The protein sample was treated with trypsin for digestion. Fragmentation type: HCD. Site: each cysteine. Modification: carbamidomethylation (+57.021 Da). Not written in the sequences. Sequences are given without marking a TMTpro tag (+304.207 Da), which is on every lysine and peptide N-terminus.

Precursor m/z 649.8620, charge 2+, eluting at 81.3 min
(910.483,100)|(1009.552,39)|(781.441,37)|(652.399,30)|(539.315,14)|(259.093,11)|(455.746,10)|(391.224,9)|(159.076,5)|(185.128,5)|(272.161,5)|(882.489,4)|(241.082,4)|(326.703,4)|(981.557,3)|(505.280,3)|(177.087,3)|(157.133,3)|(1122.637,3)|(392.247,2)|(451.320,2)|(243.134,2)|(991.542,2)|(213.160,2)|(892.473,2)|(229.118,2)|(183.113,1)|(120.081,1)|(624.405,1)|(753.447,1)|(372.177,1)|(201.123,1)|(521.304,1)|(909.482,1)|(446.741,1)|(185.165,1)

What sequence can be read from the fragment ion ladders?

The precursor m/z of 649.8620 at charge 2+ translates to a neutral mass of 1297.709 Da.

b series from the N-terminal end, starting value H+ (1.007):
b1 392.247: +391.240 = S with the terminal +304.21
b2 539.315: +147.068 = F
b3 652.399: +113.084 = L/I
b4 781.441: +129.042 = E
b5 910.483: +129.042 = E
b6 1009.552: +99.069 = V
b7 1122.637: +113.085 = L/I
Step from the final b ion to the whole peptide (MH+ - H2O): 158.07 = a gap (could be A + S, or G + T, in either order)

Sequence with mass gaps: SFLEEVL[gap 158.07]. Each L may be isoleucine.

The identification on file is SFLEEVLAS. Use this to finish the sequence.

158.07 Da is AS, whose residues add up to 158.069.
Total: 1297.709 Da calculated, 1297.709 Da from the precursor.

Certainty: secure
Peak assignments: {"120.081": "F immonium", "157.133": "int(LA-CO)", "159.076": "y2-H2O", "177.087": "y2", "185.128": "int(LA)", "185.165": "int(VL-CO)", "201.123": "int(EV-CO)", "213.160": "int(VL)", "229.118": "int(EV)", "241.082": "int(EE-H2O)", "243.134": "int(LE)", "259.093": "int(EE)", "272.161": "y3-H2O", "372.177": "int(LEE)", "392.247": "b1", "521.304": "b2-H2O", "539.315": "b2", "624.405": "a3", "652.399": "b3", "753.447": "a4", "781.441": "b4", "882.489": "a5", "892.473": "b5-H2O", "910.483": "b5", "981.557": "a6", "991.542": "b6-H2O", "1009.552": "b6", "1122.637": "b7"}